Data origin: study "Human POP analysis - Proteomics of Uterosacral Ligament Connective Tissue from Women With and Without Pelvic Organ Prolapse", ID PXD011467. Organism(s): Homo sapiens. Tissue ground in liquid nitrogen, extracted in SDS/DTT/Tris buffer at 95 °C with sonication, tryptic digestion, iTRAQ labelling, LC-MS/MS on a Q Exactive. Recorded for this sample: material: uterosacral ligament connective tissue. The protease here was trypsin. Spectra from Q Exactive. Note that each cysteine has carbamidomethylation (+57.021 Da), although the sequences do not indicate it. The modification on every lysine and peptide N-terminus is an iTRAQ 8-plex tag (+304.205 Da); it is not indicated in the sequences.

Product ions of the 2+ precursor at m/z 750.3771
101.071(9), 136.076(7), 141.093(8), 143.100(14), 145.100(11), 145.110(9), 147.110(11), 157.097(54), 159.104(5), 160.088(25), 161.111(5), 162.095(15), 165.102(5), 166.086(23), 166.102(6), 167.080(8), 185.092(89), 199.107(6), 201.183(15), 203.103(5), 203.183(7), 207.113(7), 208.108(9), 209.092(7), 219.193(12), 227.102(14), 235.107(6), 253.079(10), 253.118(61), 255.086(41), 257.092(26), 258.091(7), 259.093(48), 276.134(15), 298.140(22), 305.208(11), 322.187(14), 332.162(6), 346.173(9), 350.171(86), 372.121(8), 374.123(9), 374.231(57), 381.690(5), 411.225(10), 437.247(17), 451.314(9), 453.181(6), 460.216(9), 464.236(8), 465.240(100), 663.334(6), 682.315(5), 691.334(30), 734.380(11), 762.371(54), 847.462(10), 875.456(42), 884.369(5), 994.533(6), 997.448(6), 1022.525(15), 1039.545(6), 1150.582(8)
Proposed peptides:
1. CPEAIFQPSF, probability 50%
2. CPEALFQPSF, probability 50%
Leucine and isoleucine cannot be told apart here.
Assigned peaks under the best match:
- b(1), 465.240
- y(3), 350.171
- y(2), 253.118
- b(4), 762.371
- b(5), 875.456
- b(3), 691.334
- y(1), 166.086
- int PEA, 298.140
- a(1), 437.247
- b(6), 1022.525
- a(4), 734.380
- int PEAI, 411.225
- a(5), 847.462
- imm Q, 101.071
- y(4)-18, 460.216
- b(7), 1150.582
- a(6), 994.533
- y(3)-18, 332.162
- y(2)-18, 235.107
- a(3), 663.334